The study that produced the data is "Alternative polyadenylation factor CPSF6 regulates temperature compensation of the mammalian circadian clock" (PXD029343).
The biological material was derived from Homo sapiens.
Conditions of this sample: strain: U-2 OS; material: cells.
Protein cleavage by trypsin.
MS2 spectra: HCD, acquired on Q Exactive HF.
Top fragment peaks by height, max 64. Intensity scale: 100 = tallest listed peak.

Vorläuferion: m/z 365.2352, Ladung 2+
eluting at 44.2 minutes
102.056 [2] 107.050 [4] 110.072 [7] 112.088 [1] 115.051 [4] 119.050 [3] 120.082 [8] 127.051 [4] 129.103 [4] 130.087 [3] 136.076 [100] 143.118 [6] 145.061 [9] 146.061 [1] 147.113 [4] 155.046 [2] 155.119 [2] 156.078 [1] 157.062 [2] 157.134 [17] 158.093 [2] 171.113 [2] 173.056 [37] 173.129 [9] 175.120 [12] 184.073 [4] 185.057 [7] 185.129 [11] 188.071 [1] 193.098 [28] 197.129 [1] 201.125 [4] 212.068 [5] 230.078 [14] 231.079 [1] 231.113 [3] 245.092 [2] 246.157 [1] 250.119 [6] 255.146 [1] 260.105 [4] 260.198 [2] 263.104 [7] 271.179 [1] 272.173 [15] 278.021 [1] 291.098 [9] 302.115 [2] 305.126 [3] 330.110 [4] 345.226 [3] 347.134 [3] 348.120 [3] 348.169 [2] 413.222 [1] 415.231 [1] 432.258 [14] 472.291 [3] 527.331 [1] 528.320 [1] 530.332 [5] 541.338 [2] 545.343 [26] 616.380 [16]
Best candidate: LALSGLR
Estimated probability: 95%
Mods: none; Formula: C32H60N10O9; Monoisotopic mass: 728.4545 Da; Error: +1.9 ppm; Residues whose order the peaks leave open: G5-L6
Peak labels:
545.34	y5
157.13	a2
616.38	y6
432.26	y4
175.12	y1
185.13	b2
345.23	y3
158.09	y1-NH3
112.09	R-NH3 immonium
528.32	y5-NH3
271.18	y2-NH3
527.33	y5-H2O
415.23	y4-NH3